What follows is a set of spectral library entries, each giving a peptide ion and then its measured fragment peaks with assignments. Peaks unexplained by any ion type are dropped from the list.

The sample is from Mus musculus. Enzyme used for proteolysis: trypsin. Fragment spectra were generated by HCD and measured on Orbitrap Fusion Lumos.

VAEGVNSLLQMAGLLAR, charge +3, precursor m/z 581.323
101.071	236	immonium Q
104.053	408	immonium M
143.118	285	a(2)
158.092	28	y(1)-NH3
171.113	355	b(2)
175.119	295	y(1)
201.087	33	int. AE
202.082	64	int. NS
229.129	73	y(2)-NH3
242.149	253	int. LQ
246.156	179	y(2)
258.108	36	int. AEG
260.106	32	int. QM
297.155	28	int. NSL-H2O
300.694	28	y(6)++
315.165	85	int. NSL
342.213	34	y(3)-NH3
355.235	30	int. LLQ
357.177	73	b(4)
359.240	195	y(3)
373.189	27	int. LQM
428.249	94	a(5)
456.242	101	b(5)
472.324	162	y(4)
529.346	999	y(5)
570.290	67	b(6)
600.382	941	y(6)
639.307	108	b(7)-H2O
640.300	36	b(7)-NH3
657.318	183	b(7)
731.421	844	y(7)
752.388	96	b(8)-H2O
753.380	109	b(8)-NH3
770.399	224	b(8)
842.451	163	y(8)-NH3
859.479	560	y(8)
865.472	35	b(9)-H2O
883.485	59	b(9)
955.529	32	y(9)-NH3
972.566	229	y(9)
1011.537	74	b(10)
Match confidence: 99%

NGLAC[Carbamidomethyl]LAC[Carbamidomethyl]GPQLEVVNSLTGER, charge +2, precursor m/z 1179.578
172.071	254	b(2)
175.118	207	y(1)
285.154	589	b(3)
345.159	201	int. LAC[Carbamidomethyl]
356.193	251	b(4)
361.183	220	y(3)
462.230	282	y(4)
499.195	250	b(5)-NH3
612.280	198	b(6)-NH3
662.342	505	y(6)
683.315	256	b(7)-NH3
776.390	547	y(7)
875.461	510	y(8)
974.513	612	y(9)
1103.559	204	y(10)
1441.757	319	y(13)
1442.752	553	y(13) 13C
1498.785	999	y(14)
1658.796	505	y(15)
1659.803	701	y(15) 13C
1729.826	299	y(16)
Match confidence: 99%